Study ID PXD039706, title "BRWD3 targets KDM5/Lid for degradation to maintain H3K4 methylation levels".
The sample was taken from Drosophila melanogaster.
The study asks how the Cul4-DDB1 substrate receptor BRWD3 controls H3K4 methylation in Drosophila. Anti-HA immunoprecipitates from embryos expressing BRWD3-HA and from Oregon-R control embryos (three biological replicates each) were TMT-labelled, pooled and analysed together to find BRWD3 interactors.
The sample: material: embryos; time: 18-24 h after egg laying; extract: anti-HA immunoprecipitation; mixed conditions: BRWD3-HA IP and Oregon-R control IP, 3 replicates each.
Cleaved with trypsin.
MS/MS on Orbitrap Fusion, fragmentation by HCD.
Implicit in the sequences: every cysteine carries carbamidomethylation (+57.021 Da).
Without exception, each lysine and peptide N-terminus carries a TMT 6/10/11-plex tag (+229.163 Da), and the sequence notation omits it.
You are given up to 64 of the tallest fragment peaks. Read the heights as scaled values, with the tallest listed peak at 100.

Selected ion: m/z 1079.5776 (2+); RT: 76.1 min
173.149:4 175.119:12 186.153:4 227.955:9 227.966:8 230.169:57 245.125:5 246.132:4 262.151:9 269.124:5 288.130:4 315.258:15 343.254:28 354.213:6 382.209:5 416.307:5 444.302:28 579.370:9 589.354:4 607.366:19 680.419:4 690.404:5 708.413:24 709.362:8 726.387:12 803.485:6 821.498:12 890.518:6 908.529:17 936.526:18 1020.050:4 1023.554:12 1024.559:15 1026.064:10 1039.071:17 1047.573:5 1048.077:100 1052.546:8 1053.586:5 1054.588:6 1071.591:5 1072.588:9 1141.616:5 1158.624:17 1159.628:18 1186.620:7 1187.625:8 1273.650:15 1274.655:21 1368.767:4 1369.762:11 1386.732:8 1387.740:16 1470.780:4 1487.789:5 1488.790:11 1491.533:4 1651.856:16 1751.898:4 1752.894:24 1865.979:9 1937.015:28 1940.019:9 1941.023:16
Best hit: LTYTLSYSPLPNGIM(+15.99)SR
Confidence: 0.99
Modified residues: oxidation on M15 | Calculated mass: 2157.1343 Da | Mass error: +2.9 ppm | Bond coverage: 11 of 16 | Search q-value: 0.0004 | Species: Drosophila melanogaster | Measured neutral mass: 2157.141 Da | Stretches of unproven order: P9-L10, P11-M15
Marked peaks:
| m/z | ion |
|---|---|
| 175.119 | y1 |
| 262.151 | y2 |
| 343.254 | b1 |
| 444.302 | b2 |
| 607.366 | b3 |
| 708.413 | b4 |
| 821.498 | b5 |
| 908.529 | b6 |
| 1071.591 | b7 |
| 1158.624 | b8 |
| 1368.767 | b10 |
| 245.125 | y2-NH3 |
| 726.387 | y7-CH4SO |
| 936.526 | y9-CH4SO |
| 1023.554 | y10-CH4SO |
| 1186.620 | y11-CH4SO |
| 1273.650 | y12-CH4SO |
| 1386.732 | y13-CH4SO |
| 1487.789 | y14-CH4SO |
| 1751.898 | y16-CH4SO |
| 589.354 | b3-H2O |
| 690.404 | b4-H2O |
| 803.485 | b5-H2O |
| 890.518 | b6-H2O |
| 1053.586 | b7-H2O |
| 315.258 | a1 |
| 416.307 | a2 |
| 579.370 | a3 |
| 680.419 | a4 |
| 1047.573 | prec-CH4SO++ |
| 269.124 | internal PNG |
| 382.209 | internal LPNG |
| 230.169 | intact tag |
| 1054.588 | b7-H2O isotope |
| 1159.628 | b8 isotope |
| 1187.625 | y11-CH4SO isotope |
| 1274.655 | y12-CH4SO isotope |